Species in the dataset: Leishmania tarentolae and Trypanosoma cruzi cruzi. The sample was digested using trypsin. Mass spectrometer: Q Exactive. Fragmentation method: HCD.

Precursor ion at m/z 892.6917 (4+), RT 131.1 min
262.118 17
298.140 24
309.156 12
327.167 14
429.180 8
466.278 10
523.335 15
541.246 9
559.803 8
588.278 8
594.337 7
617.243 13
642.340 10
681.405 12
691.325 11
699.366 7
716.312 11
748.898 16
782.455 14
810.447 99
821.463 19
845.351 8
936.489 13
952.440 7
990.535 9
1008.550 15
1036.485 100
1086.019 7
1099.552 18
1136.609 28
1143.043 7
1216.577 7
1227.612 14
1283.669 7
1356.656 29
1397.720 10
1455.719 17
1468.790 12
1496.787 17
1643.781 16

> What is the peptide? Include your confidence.
RIGPVGTEPTQFNVPAEMGMVEQYDNLQYKR
Confidence: 99%

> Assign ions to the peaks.
262.118 internal FN, 298.140 internal PAE, 309.156 internal PTQ-H2O, 327.167 internal PTQ, 429.180 internal PAEM, 466.278 y3, 523.335 b5, 559.803 b11-H2O++, 588.278 internal PTQFN, 594.337 y4, 617.243 internal PAEMGM, 642.340 b12++, 681.405 b7, 691.325 y17+++, 699.366 b13++, 748.898 b14++, 782.455 a8, 810.447 b8, 821.463 y6, 936.489 y7, 952.440 y15++, 990.535 b10-H2O, 1008.550 b10, 1036.485 y17++, 1086.019 y18++, 1099.552 y8, 1136.609 b11, 1143.043 y19++, 1216.577 y20++, 1227.612 y9, 1283.669 b12, 1356.656 y10, 1397.720 b13, 1455.719 y11, 1468.790 a14, 1496.787 b14, 1643.781 y13

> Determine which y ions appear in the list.
y3, y4, y6, y7, y8, y9, y10, y11, y13, y15, y17, y18, y19 and y20.